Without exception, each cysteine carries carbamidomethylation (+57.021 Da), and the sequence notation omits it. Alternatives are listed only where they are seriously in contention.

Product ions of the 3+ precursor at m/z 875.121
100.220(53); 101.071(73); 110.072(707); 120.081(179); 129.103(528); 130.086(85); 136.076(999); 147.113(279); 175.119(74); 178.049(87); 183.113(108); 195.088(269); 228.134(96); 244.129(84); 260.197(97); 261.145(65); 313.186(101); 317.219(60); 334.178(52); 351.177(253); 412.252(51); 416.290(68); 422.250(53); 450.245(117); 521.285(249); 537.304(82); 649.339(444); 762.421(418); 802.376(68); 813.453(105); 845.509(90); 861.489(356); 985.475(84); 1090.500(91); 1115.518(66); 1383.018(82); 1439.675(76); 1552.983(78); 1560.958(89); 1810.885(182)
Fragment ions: 101.071 is imm. Q, 110.072 is imm. H, 129.103 is y1-H2O, 130.086 is y1-NH3, 136.076 is imm. Y, 147.113 is y1, 195.088 is b2, 228.134 is int(LN), 244.129 is int(DK), 260.197 is y2, 261.145 is b6²⁺, 313.186 is int(AQL), 351.177 is b4, 412.252 is int(VAQL), 422.250 is b9-H2O²⁺, 450.245 is b5, 521.285 is b6, 537.304 is y4, 649.339 is b7, 762.421 is b8, 813.453 is y6, 861.489 is b9, 1810.885 is b17
Suggested sequence: HGGVVAQLVYEDKIEGDYLNYLK 0.99
Formula: C120H183N29O37
Cleavages seen: 11 of 22
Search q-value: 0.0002
Protein match: Probable cytosol aminopeptidase (pepA, S5ZYP5)
Precursor neutral mass: 2622.341 Da
Residues the ladder does not order: H1-G2, G3-V4, Y10-D17, Y18-L19, N20-Y21

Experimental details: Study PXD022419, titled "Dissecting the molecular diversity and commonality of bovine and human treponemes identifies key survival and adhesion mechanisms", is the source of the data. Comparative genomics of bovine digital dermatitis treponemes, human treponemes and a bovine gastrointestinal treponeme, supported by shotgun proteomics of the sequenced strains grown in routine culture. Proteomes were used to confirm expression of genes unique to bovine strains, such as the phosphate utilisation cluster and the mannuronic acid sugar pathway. Sample details: organism: Treponema pedis; material: cell pellet. Cleavage enzyme: trypsin. The instrument used was Q Exactive.